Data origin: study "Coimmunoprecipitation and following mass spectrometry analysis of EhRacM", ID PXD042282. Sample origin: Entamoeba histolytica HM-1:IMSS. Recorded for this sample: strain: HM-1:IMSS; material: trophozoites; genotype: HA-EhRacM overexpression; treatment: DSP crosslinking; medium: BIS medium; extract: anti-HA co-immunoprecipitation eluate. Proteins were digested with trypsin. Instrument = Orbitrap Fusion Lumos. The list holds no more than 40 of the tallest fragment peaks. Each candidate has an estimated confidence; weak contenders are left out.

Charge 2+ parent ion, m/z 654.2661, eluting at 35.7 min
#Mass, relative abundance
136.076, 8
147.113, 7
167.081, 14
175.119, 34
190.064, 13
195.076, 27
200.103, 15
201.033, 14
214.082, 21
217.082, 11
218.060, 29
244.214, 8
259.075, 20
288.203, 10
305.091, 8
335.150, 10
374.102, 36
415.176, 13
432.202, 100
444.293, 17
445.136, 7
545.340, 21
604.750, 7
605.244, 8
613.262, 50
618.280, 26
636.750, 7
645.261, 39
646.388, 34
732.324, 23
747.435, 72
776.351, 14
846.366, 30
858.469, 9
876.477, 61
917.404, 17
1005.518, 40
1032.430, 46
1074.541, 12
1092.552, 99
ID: QM(+15.99)DANNWPC(+57.02)R - very strong, 99%
Modified residues: oxidation on M2 and carbamidomethylation on C9 | Chemical formula: C52H78N18O18S2 | Theoretical neutral mass: 1306.5183 Da | Bond coverage: 8 of 9 | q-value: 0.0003 | From protein: Elongator complex protein 3 (EHI_152010, C4LSP0) | Neutral mass: 1306.518 Da
What each peak is:
ion	m/z
y3	432.202
y8	1032.430
parent-H2O^2	645.261
b3-NH3	374.102
y1	175.119
y6	846.366
y4	618.280
y5	732.324
b2-NH3	259.075
y7	917.404
y3-NH3	415.176
y2	335.150
b4-NH3	445.136